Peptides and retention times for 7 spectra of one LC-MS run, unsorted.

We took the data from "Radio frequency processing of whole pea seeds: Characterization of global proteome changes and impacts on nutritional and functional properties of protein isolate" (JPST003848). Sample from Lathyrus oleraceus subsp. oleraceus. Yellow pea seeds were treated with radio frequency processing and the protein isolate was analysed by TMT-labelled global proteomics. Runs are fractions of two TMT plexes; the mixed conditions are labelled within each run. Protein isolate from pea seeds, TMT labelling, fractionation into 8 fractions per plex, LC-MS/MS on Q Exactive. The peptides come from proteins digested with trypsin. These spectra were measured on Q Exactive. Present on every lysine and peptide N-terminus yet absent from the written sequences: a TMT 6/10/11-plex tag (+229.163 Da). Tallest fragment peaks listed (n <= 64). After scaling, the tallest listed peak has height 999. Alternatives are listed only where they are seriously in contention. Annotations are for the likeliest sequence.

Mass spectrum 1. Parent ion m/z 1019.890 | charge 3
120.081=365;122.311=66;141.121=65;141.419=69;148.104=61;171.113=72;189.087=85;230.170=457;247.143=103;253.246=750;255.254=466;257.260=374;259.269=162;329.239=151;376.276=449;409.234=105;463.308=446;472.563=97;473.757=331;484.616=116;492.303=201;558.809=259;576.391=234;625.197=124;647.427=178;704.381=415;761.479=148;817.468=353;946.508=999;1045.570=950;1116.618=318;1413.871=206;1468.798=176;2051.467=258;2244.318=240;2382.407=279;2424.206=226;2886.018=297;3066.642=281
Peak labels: y1 at 376.276, y2 at 463.308, y3 at 576.391, y4 at 647.427, y5 at 761.479, b1 at 329.239, b2 at 492.303, b4 at 704.381, b5 at 817.468, b6 at 946.508, b7 at 1045.570, b8 at 1116.618, internal VA at 171.113, internal FV at 247.143, imm. F at 120.081, whole tag at 230.170
Putative IDs:
1. VYPDLEVAFVISEEESLFNALSK - 0.99
RT: 110.8 min

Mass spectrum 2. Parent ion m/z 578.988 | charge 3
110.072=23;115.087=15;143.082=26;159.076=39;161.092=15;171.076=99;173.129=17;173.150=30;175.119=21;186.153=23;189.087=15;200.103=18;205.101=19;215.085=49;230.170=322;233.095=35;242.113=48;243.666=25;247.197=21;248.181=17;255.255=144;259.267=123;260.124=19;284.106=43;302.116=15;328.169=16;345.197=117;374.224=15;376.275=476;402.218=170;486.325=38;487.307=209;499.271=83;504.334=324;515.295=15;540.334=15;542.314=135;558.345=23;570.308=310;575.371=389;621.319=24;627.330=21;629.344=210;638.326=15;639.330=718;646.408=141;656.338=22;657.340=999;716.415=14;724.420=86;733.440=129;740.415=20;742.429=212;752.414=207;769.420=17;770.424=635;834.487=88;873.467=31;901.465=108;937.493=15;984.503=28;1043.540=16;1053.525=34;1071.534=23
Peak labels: y1 at 376.275, y2 at 504.334, y3 at 575.371, y4 at 646.408, y5 at 733.440, y6 at 834.487, b1 at 345.197, b2 at 402.218, b3 at 499.271, b4 at 570.308, b5 at 657.340, b6 at 770.424, b7 at 901.465, y2-H2O at 486.325, y2-NH3 at 487.307, y3-NH3 at 558.345, y5-NH3 at 716.415, b5-H2O at 639.330, b6-H2O at 752.414, b8-H2O at 984.503, b9-H2O at 1071.534, a2 at 374.224, a4 at 542.314, a5 at 629.344, a6 at 742.429, a7 at 873.467, internal AA-CO at 115.087, internal AA at 143.082, internal AS at 159.076, internal TS-CO at 161.092, internal TS-H2O at 171.076, internal TS at 189.087, internal AQ at 200.103, internal MT-CO at 205.101, internal MT-H2O at 215.085, internal MT at 233.095, internal TSA-H2O at 242.113, internal TSA at 260.124, whole tag at 230.170
Putative IDs:
1. DGPASLMTSAAQK - 0.99
RT: 50.5 min

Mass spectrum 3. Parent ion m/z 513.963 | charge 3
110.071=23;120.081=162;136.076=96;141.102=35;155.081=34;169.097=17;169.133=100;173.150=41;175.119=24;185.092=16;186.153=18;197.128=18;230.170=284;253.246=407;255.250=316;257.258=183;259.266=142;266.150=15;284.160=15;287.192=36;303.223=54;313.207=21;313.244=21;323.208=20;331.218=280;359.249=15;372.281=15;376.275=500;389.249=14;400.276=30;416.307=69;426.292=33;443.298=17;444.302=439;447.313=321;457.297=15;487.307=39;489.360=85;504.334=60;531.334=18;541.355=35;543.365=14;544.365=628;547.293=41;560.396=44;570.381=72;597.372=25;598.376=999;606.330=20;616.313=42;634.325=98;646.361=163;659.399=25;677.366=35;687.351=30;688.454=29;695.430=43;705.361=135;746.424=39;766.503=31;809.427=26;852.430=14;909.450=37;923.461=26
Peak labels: y1 at 376.275, y2 at 489.360, y3 at 560.396, y5 at 688.454, b1 at 331.218, b3 at 547.293, b4 at 634.325, b5 at 705.361, b6 at 852.430, b7 at 909.450, y1-NH3 at 359.249, y3-NH3 at 543.365, b4-H2O at 616.313, b5-H2O at 687.351, a1 at 303.223, a4 at 606.330, a5 at 677.366, imm. F at 120.081, whole tag at 230.170
Putative IDs:
1. TSESAFGAAIK - 0.99
Apparently also in the isolation window: TLPGPVSDPAK, 3+, precursor 513.98. Ions: b2 at 444.302, y2 at 447.313, b3 at 541.355, y3 at 544.365, b4 at 598.376, b5 at 695.430, y5 at 746.424
RT: 47.4 min

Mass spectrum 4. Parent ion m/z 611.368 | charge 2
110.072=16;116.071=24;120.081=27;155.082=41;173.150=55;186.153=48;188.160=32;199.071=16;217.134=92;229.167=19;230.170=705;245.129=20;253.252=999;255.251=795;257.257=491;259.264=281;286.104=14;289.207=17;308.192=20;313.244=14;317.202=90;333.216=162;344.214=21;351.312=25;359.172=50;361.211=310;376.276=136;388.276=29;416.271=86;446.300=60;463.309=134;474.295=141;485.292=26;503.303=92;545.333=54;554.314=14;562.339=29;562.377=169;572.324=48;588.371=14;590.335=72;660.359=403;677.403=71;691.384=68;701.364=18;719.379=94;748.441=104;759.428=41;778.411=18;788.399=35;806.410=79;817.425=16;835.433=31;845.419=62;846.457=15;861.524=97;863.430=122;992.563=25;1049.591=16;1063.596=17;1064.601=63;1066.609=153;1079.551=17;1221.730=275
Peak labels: y1 at 376.276, y2 at 463.309, y3 at 562.377, y4 at 677.403, y5 at 748.441, y6 at 861.524, b1 at 361.211, b2 at 474.295, b3 at 545.333, b4 at 660.359, b5 at 759.428, b6 at 846.457, a1 at 333.216, a2 at 446.300, precursor at 1221.730, whole tag at 230.170
Putative IDs:
1. MIADVSK - 0.99
RT: 45.4 min

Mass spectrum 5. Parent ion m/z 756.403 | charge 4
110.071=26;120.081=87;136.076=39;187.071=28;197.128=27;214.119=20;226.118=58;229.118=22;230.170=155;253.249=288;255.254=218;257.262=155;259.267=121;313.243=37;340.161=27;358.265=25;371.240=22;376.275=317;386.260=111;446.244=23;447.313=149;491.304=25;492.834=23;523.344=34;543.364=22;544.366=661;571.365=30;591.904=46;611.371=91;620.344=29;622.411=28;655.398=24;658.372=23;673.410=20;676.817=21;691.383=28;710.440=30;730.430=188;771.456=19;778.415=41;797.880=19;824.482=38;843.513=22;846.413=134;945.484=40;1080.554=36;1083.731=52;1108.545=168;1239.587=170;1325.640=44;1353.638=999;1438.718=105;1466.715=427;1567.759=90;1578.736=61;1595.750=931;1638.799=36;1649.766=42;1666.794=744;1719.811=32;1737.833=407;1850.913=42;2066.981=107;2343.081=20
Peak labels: y1 at 376.275, y2 at 447.313, y3 at 544.366, y4 at 673.410, y5 at 730.430, y6 at 843.513, b2 at 446.244, b5 at 846.413, b6 at 945.484, b7 at 1108.545, b8 at 1239.587, b9 at 1353.638, b10 at 1466.715, b11 at 1595.750, b12 at 1666.794, b13 at 1737.833, b14 at 1850.913, b16 at 2066.981, y1-H2O at 358.265, y4-H2O at 655.398, b11-NH3 at 1578.736, b12-NH3 at 1649.766, b13-H2O at 1719.811, a7 at 1080.554, a9 at 1325.640, a10 at 1438.718, a11 at 1567.759, a12 at 1638.799, internal GE at 187.071, internal DL at 229.118, imm. Y at 136.076, whole tag at 230.170
Putative IDs:
1. TDREDVYMNIEAALTDLIGEPAK - 0.99
RT: 92.5 min

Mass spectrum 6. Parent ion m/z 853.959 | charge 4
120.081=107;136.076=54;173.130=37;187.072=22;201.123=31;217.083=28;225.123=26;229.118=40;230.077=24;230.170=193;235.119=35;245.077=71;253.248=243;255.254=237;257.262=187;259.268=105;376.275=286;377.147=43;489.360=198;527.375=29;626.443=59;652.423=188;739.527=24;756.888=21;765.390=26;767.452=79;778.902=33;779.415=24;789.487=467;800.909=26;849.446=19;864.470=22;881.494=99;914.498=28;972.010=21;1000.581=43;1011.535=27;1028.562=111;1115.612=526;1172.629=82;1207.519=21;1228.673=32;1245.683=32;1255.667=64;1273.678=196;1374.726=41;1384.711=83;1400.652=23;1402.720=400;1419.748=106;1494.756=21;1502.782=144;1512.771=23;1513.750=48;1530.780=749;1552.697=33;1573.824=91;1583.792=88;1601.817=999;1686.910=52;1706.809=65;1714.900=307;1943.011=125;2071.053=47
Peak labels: y1 at 376.275, y2 at 489.360, y3 at 652.423, y4 at 767.452, y5 at 881.494, y6 at 1028.562, y8 at 1228.673, b3 at 789.487, b5 at 1000.581, b6 at 1115.612, b7 at 1172.629, b8 at 1273.678, b9 at 1402.720, b10 at 1530.780, b11 at 1601.817, b12 at 1714.900, b13 2+ at 914.498, b14 at 1943.011, b14 2+ at 972.010, y5-NH3 at 864.470, y6-NH3 at 1011.535, b8-H2O at 1255.667, b9-H2O at 1384.711, b10-H2O at 1512.771, b10-NH3 at 1513.750, b10-H2O 2+ at 756.888, a8 at 1245.683, a9 at 1374.726, a10 at 1502.782, a11 at 1573.824, a12 at 1686.910, internal LS-CO at 173.130, internal LS at 201.123, internal DE-CO at 217.083, internal LD at 229.118, internal ND at 230.077, internal DE at 245.077, internal FND at 377.147, imm. F at 120.081, imm. Y at 136.076, whole tag at 230.170
Putative IDs:
1. SKDPNDGTEQALLDELSIFNDYLK - 0.99
RT: 91.5 min

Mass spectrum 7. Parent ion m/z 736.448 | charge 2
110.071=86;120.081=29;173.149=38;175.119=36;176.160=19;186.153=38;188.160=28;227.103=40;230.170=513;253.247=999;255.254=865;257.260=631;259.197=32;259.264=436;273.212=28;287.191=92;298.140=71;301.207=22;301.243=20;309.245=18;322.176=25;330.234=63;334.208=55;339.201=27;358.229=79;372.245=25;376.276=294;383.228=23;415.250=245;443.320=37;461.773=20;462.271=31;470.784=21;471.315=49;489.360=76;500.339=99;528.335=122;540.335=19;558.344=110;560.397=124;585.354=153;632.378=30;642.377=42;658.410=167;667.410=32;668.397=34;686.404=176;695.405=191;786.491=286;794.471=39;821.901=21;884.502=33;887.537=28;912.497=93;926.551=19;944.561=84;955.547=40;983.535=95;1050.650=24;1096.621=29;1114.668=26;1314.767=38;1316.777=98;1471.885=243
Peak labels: y1 at 376.276, y2 at 489.360, y3 at 560.397, y5 at 786.491, y6 at 887.537, y7 at 944.561, y9 at 1114.668, b1 at 287.191, b2 at 358.229, b3 at 415.250, b4 at 528.335, b5 at 585.354, b6 at 686.404, b8 at 912.497, b9 at 983.535, b10 at 1096.621, y7-H2O at 926.551, b6-H2O at 668.397, a1 at 259.197, a2 at 330.234, a4 at 500.339, a6 at 658.410, a8 at 884.502, a9 at 955.547, precursor at 1471.885, internal PEA at 298.140, whole tag at 230.170
Putative IDs:
1. GAGIGTPEAIK - 0.99
RT: 45.1 min